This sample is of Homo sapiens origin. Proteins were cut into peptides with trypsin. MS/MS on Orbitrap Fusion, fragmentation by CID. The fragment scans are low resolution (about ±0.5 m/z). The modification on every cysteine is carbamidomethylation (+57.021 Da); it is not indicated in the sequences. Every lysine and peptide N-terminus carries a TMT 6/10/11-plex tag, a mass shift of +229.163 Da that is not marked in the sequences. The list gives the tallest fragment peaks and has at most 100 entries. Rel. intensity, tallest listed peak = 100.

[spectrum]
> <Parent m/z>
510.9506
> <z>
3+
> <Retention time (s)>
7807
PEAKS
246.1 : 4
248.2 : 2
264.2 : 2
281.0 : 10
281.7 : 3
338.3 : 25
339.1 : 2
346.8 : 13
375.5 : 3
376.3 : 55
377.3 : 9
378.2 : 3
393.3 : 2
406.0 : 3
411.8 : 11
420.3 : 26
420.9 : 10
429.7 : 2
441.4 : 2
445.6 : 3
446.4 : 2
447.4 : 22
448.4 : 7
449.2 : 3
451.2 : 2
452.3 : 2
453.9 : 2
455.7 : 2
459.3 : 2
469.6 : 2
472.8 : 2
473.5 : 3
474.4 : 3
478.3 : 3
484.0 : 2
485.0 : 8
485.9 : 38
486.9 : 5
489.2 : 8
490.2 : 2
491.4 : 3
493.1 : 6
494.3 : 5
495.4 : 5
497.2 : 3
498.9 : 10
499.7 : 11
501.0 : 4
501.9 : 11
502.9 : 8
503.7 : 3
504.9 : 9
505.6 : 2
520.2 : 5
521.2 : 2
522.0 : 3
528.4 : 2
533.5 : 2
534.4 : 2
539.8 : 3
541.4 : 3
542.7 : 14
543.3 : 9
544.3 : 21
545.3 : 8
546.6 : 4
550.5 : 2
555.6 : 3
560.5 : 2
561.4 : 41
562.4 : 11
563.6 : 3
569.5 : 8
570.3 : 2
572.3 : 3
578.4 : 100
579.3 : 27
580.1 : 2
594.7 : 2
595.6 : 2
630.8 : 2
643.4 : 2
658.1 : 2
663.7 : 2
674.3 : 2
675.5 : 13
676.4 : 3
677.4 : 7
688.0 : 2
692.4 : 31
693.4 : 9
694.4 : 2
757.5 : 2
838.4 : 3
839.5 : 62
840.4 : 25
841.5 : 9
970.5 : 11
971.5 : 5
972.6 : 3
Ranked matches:
- VSEFFMNAK | 0.99
Mods: only the fixed ones
Formula: C65[13C]8H113N13[15N]2O18S
Mass error: -1.2 ppm
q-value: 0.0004
Protein: Inhibitor of growth protein 3 (ING3, Q9NXR8)
Location: 43-51
Taxon: Homo sapiens
Observed mass: 1529.830 Da
Residues the ladder does not order: V1-M6
Peak labels: 376.3 y1; 447.4 y2; 561.4 y3; 970.5 b6; 485.9 b6++; 542.7 b7++; 578.4 b8++; 544.3 y3-NH3; 569.5 b8-H2O++; 346.8 y4++ or b4++; 420.3 y5++ or b5++; 692.4 y4 or b4; 839.5 y5 or b5; 504.9 parent-H2O+++; 377.3 y1 isotope; 448.4 y2 isotope; 562.4 y3 isotope; 971.5 b6 isotope